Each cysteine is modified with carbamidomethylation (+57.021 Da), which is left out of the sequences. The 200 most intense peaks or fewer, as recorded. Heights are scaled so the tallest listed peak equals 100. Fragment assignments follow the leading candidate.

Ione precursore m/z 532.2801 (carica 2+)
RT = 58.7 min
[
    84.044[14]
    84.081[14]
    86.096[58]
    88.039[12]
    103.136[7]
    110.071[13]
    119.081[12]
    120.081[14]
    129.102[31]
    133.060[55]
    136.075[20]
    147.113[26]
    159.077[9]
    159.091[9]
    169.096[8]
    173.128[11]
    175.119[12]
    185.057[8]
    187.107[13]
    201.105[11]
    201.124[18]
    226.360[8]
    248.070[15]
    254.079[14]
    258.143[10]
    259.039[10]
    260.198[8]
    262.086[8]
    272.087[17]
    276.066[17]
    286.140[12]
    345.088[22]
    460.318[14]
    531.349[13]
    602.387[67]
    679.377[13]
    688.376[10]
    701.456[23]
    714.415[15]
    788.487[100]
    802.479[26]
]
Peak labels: 147.11 y1; 260.20 y2; 460.32 y4; 602.39 y6; 701.46 y7; 788.49 y8; 276.07 b2; 129.10 y1-H2O; 345.09 b3-H2O; 88.04 a1; 248.07 a2; 159.08 int(AS); 169.10 int(SV-H2O); 173.13 int(SL-CO); 187.11 int(SV); 201.12 int(SL); 258.14 int(SVA); 84.08 immonium K-NH3; 86.10 immonium L/I
Assignment: DCSVAASLLK [0.90]
Modifications: only the fixed ones | Formula: C44H78N12O16S | Monoisotopic mass: 1062.5379 Da | Precursor error: +7.2 ppm | Cleavages seen: 6 of 9 | Precursor neutral mass: 1062.546 Da | Residues the ladder does not order: D1-C2, S7-L8

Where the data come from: This sample is of Toxoplasma gondii ME49 origin. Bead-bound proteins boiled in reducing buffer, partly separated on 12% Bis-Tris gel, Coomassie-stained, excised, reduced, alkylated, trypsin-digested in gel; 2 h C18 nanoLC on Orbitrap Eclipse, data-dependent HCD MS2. Proteins were subjected to digestion with trypsin. What were the spectra measured on? Orbitrap Eclipse.